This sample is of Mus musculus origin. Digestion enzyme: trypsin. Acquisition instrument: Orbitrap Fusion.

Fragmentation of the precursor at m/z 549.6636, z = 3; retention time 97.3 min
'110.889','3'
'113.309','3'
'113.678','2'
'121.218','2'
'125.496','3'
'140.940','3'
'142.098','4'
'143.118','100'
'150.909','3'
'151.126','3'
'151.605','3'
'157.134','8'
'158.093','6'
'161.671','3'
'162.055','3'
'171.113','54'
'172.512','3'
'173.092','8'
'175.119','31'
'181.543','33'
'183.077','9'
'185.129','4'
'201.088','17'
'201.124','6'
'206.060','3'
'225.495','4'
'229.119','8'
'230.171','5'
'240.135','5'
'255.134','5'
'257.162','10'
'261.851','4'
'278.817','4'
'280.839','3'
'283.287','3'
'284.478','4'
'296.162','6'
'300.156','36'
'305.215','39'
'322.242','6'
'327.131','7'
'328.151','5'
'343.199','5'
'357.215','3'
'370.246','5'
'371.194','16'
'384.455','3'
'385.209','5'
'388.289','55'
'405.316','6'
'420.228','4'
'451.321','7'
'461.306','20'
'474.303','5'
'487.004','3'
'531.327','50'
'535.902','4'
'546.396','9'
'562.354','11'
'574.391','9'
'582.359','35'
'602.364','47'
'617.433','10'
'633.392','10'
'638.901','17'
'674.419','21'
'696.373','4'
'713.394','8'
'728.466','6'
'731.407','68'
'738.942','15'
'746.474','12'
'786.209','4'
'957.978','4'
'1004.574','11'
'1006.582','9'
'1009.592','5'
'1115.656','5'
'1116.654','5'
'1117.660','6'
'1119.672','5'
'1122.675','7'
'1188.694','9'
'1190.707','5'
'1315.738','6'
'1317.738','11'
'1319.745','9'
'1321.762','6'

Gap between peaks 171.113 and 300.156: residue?
The interval measures 129.043 and matches glutamate (E), residue mass 129.043.

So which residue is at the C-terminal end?
The residue is arginine (R).

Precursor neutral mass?
Taking the proton mass 1.00728 off the m/z and then multiplying by 3 gives 1645.969 Da.

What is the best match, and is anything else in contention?
AVEALK[TMTpro]EAGSIVR [confident]

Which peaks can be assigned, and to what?
143.12  a2+
157.13  AL-CO internal
158.09  y1-NH3+
171.11  b2+
173.09  EA-CO internal
175.12  y1+
183.08  EA-H2O internal
185.13  AL internal
201.09  EA internal
201.12  SI internal
229.12  VE internal
257.16  y2-NH3+
300.16  b3+
305.22  tag ion
343.20  a4+
357.22  GSIV internal
370.25  y3-NH3+
371.19  b4+
474.30  y4+
531.33  y5+
546.40  LK[TMTpro] internal
562.35  K[TMTpro]E internal
582.36  y8++
602.36  y6+
617.43  ALK[TMTpro] internal
633.39  K[TMTpro]EA internal
638.90  y9++
674.42  y10++
713.39  y7-H2O+
731.41  y7+
738.94  y11++
746.47  EALK[TMTpro] internal
1116.65  b8+
1117.66  b8+ M+1

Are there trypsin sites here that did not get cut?
The sequence shows 1: after K6.

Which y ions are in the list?
y1, y4, y5, y6, y7, y8, y9, y10 and y11.

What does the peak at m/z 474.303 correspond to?
m/z 474.303: y4+, the last 4 residues (SIVR), charge 1+.

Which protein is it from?
Disks large homolog 2 (Dlg2, Q91XM9), residues 166 to 178 (shared; other genes: 5).